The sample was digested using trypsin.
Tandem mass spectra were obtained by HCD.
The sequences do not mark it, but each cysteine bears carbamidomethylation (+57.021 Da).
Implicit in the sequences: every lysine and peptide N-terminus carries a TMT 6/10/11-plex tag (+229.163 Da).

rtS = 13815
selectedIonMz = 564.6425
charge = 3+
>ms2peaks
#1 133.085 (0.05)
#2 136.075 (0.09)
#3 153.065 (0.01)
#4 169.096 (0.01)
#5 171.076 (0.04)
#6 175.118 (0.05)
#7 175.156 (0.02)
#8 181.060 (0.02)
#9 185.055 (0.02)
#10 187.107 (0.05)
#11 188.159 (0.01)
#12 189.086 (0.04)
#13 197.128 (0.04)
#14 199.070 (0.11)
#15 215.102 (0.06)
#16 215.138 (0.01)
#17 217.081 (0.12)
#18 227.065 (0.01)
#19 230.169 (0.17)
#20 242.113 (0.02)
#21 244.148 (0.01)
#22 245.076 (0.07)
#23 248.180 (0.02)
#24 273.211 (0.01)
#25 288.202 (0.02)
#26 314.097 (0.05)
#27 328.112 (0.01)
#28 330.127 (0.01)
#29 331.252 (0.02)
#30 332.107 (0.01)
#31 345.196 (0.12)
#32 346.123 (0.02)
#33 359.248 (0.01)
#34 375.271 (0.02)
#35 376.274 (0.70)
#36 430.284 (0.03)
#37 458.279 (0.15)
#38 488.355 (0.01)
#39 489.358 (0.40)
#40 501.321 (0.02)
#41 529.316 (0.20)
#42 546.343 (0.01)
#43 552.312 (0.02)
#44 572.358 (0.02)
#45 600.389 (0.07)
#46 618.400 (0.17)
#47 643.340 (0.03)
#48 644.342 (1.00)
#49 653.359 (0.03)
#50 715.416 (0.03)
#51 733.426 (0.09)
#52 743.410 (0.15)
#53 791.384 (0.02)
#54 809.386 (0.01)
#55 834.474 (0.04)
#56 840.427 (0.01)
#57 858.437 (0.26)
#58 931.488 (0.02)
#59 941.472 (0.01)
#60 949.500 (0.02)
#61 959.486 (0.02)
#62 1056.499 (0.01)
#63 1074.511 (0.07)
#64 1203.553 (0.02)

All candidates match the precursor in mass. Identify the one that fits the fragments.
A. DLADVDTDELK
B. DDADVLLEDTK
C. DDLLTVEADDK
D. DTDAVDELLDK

A, that is, DLADVDTDELK. Ion matches (b and y): 15 for A, 4 for B, 2 for C and 2 for D.

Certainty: 0.99
What each peak is:
int DV-CO 187.107
int DT-CO 189.086
int DT-H2O 199.070
int DV 215.102
int DT 217.081
int DE-H2O 227.065
intact tag 230.169
int DE 245.076
int DTD-H2O 314.097
int TDE-H2O 328.112
int DVD 330.127
int DTD 332.107
b1 345.196
int TDE 346.123
y1-NH3 359.248
y1 376.274
a2 430.284
b2 458.279
y2 489.358
a3 501.321
b3 529.316
y3-H2O 600.389
y3 618.400
b4 644.342
y4-H2O 715.416
y4 733.426
b5 743.410
y5 834.474
b6-H2O 840.427
b6 858.437
y6-H2O 931.488
b7-H2O 941.472
y6 949.500
b7 959.486
b8-H2O 1056.499
b8 1074.511
b9 1203.553